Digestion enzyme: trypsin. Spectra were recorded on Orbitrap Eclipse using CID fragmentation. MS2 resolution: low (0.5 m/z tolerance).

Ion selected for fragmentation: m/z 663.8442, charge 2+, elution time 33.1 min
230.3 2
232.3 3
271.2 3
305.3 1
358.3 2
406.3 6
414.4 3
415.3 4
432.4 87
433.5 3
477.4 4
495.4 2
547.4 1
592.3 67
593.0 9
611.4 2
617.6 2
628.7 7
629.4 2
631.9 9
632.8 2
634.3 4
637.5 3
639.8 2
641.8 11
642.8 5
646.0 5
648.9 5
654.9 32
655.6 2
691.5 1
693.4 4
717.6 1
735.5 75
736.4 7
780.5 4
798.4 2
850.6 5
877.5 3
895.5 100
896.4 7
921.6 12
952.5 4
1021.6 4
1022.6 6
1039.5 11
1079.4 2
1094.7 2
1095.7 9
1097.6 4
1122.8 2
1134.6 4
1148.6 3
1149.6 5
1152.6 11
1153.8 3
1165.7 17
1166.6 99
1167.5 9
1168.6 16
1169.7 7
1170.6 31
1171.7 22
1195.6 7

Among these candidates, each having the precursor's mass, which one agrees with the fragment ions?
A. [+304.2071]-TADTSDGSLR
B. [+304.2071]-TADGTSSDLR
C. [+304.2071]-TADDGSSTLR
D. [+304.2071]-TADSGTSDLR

[+304.2071]-TADTSDGSLR, choice A. Matches among the b and y ions: 15 for A, 9 for B, 8 for C and 9 for D.

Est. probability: 0.99
Peak identities:
432.4 y4
634.3 y6
735.5 y7
921.6 y9
406.3 b1
477.4 b2
592.3 b3
693.4 b4
780.5 b5
895.5 b6
952.5 b7
1039.5 b8
1152.6 b9
271.2 y2-NH3
414.4 y4-H2O
415.3 y4-NH3
877.5 b6-H2O
1021.6 b8-H2O
1134.6 b9-H2O
654.9 prec-H2O^2
433.5 y4 isotope
736.4 y7 isotope
896.4 b6 isotope
1153.8 b9 isotope